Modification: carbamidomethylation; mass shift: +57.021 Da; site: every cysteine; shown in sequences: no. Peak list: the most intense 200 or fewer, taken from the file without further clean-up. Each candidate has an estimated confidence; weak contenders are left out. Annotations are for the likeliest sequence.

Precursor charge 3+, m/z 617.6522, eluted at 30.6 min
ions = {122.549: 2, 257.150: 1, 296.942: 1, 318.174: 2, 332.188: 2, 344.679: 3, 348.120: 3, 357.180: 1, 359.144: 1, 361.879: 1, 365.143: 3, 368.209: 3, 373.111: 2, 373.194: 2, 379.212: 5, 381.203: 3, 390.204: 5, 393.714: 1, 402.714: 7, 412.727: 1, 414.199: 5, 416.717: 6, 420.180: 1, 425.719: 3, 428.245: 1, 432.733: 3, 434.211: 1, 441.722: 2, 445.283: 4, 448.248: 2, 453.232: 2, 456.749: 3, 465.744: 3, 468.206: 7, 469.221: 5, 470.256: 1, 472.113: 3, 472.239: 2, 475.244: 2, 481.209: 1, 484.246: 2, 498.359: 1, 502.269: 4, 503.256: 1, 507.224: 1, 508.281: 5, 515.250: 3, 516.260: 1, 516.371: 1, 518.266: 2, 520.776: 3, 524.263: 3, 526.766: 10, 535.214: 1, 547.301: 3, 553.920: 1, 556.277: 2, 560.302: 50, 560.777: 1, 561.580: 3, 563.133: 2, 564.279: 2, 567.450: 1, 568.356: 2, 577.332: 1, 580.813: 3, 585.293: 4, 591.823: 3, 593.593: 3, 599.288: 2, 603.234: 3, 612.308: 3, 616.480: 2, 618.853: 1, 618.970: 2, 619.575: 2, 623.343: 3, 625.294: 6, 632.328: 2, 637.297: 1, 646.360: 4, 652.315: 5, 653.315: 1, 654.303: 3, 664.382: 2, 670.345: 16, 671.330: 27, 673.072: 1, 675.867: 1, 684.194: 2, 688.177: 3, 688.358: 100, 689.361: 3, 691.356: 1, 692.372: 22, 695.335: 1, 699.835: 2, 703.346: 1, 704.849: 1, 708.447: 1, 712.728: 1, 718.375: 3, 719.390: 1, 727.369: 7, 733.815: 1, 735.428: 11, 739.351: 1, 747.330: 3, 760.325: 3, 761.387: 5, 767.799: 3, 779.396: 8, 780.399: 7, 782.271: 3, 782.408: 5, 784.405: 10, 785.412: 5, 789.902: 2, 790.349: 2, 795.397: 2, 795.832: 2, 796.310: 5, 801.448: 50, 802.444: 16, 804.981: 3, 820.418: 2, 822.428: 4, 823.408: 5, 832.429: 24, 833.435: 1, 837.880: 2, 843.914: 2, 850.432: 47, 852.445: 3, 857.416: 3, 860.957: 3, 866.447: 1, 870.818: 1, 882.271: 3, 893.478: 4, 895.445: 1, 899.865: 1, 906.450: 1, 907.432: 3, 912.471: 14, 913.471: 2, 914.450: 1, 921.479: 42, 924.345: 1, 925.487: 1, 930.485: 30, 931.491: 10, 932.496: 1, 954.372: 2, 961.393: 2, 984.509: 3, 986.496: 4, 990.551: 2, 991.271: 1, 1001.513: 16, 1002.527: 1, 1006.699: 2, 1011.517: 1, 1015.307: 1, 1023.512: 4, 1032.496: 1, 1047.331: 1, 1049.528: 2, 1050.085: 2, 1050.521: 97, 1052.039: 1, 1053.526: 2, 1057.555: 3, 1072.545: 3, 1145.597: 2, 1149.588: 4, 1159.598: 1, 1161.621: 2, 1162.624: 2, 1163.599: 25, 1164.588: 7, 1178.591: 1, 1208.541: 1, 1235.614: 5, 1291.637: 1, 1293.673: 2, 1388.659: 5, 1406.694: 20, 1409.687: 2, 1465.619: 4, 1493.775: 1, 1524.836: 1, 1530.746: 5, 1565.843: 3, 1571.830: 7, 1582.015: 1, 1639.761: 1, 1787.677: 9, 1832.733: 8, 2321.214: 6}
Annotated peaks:
688.358  y6
1050.521  b11
801.448  y7
560.302  y5
850.432  b9
921.479  b10
930.485  y8
671.330  y6-17
1163.599  b12
832.429  b9-18
692.372  b7
1406.694  b14
1001.513  y9
802.444  y7+i
670.345  y6-18
912.471  y8-18
784.405  y7-17
931.491  y8+i
779.396  b8
780.399  b8+i
416.717  b9-18(2+)
390.204  b8(2+)
1388.659  b14-18
414.199  int(QDIG)
785.412  y7-17+i
761.387  b8-18
893.478  a10
445.283  y4
1072.545  y10
689.361  y6+i
425.719  b9(2+)
1565.843  y15
344.679  y6(2+)
718.375  y14-17(2+)
456.749  y8-18(2+)
465.744  y8(2+)
381.203  b8-18(2+)
984.509  y9-17
913.471  y8-18+i
332.188  y3
1145.597  b12-18
518.266  b5-18
843.914  b17-18(2+)
1032.496  b11-18
428.245  y4-17
1159.598  y11
833.435  b9-18+i
470.256  int(LQDI)
695.335  b14-17(2+)
1291.637  b13
932.496  y8+2i
Potential peptides: {"DGLIHGVSAAELQDIGQK": 0.99}
PTMs: none | Mass error: -10.0 ppm | Cleavages seen: 10 of 17 | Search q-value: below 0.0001 | From protein: Cytidine deaminase (PDIGIT_LOCUS5127, A0A9W4U9E8) | Residues: 18-35

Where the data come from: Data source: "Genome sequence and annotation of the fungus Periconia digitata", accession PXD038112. Material from Periconia digitata was analysed. Experimental condition: strain: Y3 (CNCM I-4278); material: mycelium. Enzymatic digestion was performed using trypsin. Measurements were performed with timsTOF Pro as the instrument.